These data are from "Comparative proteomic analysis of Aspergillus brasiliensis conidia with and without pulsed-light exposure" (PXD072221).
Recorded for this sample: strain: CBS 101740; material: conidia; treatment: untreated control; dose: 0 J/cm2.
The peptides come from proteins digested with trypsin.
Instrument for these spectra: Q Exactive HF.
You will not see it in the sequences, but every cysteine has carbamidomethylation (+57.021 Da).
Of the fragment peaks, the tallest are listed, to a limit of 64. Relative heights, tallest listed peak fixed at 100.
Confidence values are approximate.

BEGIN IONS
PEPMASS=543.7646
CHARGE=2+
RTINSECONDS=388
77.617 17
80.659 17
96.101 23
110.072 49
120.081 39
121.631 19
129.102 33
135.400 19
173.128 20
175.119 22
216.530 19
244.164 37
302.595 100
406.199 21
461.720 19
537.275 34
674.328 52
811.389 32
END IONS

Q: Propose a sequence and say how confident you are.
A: FQHHFASGR 0.99

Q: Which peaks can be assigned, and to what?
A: {"y1+": 175.12, "y5+": 537.28, "y6+": 674.33, "y7+": 811.39, "y7++": 406.20, "y8-NH3++": 461.72, "H immonium": 110.07, "F immonium": 120.08}

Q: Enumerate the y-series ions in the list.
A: y1, y5, y6 and y7.

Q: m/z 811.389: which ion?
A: The peak at m/z 811.389 belongs to y7+, i.e. the last 7 residues (HHFASGR), charge 1+.